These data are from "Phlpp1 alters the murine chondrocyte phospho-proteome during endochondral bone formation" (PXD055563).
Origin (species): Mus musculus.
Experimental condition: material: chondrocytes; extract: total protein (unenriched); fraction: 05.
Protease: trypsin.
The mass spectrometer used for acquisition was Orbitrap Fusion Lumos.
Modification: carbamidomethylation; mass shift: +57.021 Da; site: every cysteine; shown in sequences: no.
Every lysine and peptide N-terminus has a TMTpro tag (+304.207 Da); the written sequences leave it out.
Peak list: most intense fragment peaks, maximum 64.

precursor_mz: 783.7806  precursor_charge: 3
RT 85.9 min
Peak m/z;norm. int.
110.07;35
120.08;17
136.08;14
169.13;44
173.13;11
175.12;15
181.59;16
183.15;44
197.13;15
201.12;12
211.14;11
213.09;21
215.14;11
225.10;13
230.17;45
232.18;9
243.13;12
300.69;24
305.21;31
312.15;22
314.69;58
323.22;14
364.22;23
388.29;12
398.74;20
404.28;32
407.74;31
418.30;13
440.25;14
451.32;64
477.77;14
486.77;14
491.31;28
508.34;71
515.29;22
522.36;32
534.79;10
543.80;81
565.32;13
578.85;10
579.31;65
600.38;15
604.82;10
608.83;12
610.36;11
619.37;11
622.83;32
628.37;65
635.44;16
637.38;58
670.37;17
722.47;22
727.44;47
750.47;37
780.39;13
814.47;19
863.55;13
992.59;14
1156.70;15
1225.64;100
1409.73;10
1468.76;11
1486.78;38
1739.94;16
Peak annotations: 543.80 b9²⁺, 508.34 y2, 628.37 b3, 579.31 b10²⁺, 451.32 y1, 637.38 y3, 314.69 b3²⁺, 727.44 b4, 1486.78 b13, 750.47 y4, 110.07 immonium H, 622.83 b11²⁺, 404.28 b1, 407.74 b5²⁺, 305.21 cleaved tag, 491.31 b2, 364.22 b4²⁺, 515.29 b8²⁺, 398.74 b5-H2O²⁺, 814.47 b5, 670.37 b12-H2O²⁺, 600.38 a3, 486.77 b7²⁺, 477.77 b7-H2O²⁺, 992.59 y6, 863.55 y5, 225.10 int(SH), 201.12 int(SL), 243.13 int(LE), 619.37 y3-H2O, 1468.76 b13-H2O, 610.36 b3-H2O, 173.13 int(SL-CO), 215.14 int(LE-CO), 534.79 b9-H2O²⁺
Best candidate: VSHVSTGGGASLELLEGK (prob. 0.99)
Mods: only the fixed ones
Chemical formula: C90[13C]14H175N23[15N]4O33
Mass error: +0.1 ppm
Matched intensity: 63%
Neutral mass: 2348.320 Da
Residues whose order the peaks leave open: T6-G7